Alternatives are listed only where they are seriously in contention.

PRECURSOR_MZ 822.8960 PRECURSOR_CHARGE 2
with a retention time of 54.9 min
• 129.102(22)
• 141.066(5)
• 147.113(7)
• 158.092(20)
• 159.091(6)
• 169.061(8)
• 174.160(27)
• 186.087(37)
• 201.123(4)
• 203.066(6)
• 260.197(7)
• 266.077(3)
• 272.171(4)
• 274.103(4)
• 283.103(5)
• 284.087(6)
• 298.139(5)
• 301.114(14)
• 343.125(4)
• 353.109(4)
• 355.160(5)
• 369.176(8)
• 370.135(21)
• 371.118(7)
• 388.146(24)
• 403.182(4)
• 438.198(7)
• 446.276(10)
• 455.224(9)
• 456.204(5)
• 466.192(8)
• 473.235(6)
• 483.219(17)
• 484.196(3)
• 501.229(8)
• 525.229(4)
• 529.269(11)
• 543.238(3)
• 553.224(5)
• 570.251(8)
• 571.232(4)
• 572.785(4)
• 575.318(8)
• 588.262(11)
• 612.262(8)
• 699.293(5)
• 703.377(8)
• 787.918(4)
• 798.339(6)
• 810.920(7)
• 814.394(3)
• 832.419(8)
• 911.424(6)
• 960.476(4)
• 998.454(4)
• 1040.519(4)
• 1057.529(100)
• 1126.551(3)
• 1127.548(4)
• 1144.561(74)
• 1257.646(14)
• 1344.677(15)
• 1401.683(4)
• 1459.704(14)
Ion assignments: 1057.529: y_8+; 1144.561: y_9+; 186.087: b_2+; 388.146: b_4+; 129.102: y_1-H2O+; 370.135: b_4-H2O+; 158.092: a_2+; 483.219: b_5-H2O+; 1344.677: y_11+; 1257.646: y_10+; 1459.704: y_12+; 301.114: b_3+; 529.269: y_8++; 588.262: b_6+; 446.276: y_3+; 570.251: b_6-H2O+; 575.318: y_4+; 501.229: b_5+; 703.377: y_5+; 612.262: internal PQEQE; 832.419: y_6+; 169.061: b_2-NH3+; 147.113: y_1+; 260.197: y_2+; 371.118: b_4-NH3+; 473.235: a_5+; 203.066: internal DS; 798.339: internal PQEQEW; 284.087: b_3-NH3+; 159.091: W immonium; 355.160: internal PQE; 283.103: b_3-H2O+; 201.123: internal SL; 571.232: b_6-NH3+; 960.476: y_7+; 572.785: y_9++; 403.182: internal DSLS; 274.103: internal ADS; 1127.548: y_9-H2O+ isotope; 1126.551: y_9-H2O+
Plausible peptides:
1. NADSLSPQEQEWLK, high, 99%
Molecular formula: C71H109N19O26 | Precursor mass error: -1.0 ppm | Intensity explained: 79% | Backbone bonds with an ion: 12 of 13 | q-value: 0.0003 | From protein: Lysophospholipase (PLB3, A0A1D8PU17) | Residues: 44-57 | Precursor neutral mass: 1643.777 Da

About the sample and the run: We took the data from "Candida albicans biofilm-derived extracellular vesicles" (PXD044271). Source organism: Candida albicans. Experimental condition: strain: SC5314; material: biofilm-derived extracellular vesicles; medium: RPMI 1640 with HEPES; time: 48 h biofilm growth. Digestion was done with trypsin. Tandem mass spectra were obtained on Q Exactive HF.